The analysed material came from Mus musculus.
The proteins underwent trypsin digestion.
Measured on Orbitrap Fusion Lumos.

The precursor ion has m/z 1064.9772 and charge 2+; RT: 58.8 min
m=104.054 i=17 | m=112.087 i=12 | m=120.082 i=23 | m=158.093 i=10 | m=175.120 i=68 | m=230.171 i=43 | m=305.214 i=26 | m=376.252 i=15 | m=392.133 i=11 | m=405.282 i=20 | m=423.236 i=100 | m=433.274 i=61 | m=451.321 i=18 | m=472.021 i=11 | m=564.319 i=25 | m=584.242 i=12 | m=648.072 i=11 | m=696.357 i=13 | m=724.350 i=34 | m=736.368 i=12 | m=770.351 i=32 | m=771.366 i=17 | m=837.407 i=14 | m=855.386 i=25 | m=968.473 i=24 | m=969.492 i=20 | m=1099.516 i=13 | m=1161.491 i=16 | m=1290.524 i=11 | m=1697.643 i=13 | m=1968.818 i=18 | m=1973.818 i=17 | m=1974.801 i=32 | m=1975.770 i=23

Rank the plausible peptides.
[+304.2071]-QMC[+57.0215]MIMMEMTDFTR - 0.99

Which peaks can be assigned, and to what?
[(175.120, "y1"), (423.236, "y3"), (770.351, "y6"), (1161.491, "y9"), (433.274, "b1"), (564.319, "b2"), (724.350, "b3"), (855.386, "b4"), (968.473, "b5"), (1099.516, "b6"), (158.093, "y1-NH3"), (405.282, "a1"), (696.357, "a3"), (392.133, "int. MME"), (104.054, "imm. M"), (112.087, "imm. R-NH3"), (120.082, "imm. F"), (305.214, "whole tag")]

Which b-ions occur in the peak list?
b1, b2, b3, b4, b5 and b6.

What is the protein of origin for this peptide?
Catenin alpha-1 (Ctnna1, P26231), residues 718 to 731 (other genes whose proteins hold it: 1).

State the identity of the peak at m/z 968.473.
m/z 968.473 is due to b5, that is, the first 5 residues (QMCMI), charge 1+.

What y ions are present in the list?
y1, y3, y6 and y9.